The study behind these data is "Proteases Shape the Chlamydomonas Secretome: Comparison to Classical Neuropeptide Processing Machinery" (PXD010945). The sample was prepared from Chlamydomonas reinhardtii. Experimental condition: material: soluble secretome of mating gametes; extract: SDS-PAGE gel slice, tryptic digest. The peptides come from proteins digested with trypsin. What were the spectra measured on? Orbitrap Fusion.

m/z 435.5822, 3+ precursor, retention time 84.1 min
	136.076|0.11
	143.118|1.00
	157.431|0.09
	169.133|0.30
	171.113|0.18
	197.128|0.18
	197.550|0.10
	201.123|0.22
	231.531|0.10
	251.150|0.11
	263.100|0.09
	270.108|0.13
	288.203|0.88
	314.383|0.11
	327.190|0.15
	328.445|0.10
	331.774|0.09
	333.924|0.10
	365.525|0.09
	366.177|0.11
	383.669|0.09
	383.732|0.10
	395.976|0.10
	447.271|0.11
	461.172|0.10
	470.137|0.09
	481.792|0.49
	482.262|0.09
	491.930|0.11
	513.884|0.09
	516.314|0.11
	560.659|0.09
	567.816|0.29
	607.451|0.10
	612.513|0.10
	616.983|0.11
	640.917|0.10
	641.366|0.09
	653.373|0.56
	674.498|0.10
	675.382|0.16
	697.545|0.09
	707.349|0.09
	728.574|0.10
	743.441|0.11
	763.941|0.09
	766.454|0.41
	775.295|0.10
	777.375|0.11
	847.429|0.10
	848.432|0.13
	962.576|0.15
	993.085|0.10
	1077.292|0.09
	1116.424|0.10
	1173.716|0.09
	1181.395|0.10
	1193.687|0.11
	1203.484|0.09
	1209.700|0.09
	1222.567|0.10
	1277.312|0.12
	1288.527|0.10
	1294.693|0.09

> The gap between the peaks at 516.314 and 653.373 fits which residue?
It works out to 137.059, which fits histidine (H) (residue mass 137.059).

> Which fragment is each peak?
143.118 = a2, 169.133 = int PV-CO, 171.113 = b2, 197.128 = int PV, 251.150 = int LH, 270.108 = int GDP, 288.203 = y2, 327.190 = y5^2, 366.177 = int HID, 383.732 = y6^2, 447.271 = int PVLH, 481.792 = y8^2, 516.314 = y4, 567.816 = y10^2, 653.373 = y5, 675.382 = int PVLHID, 766.454 = y6, 962.576 = y8

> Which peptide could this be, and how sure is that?
AVGDPVLHIDLR
Estimated confidence: 0.99
Also possible: nothing close

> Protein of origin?
phosphopantothenoylcysteine decarboxylase (CHLRE_10g423450v5, A8ICF7), residues 69 to 80.

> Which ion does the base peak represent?
m/z 143.118: a2, the first 2 residues (AV), charge 1+, minus CO.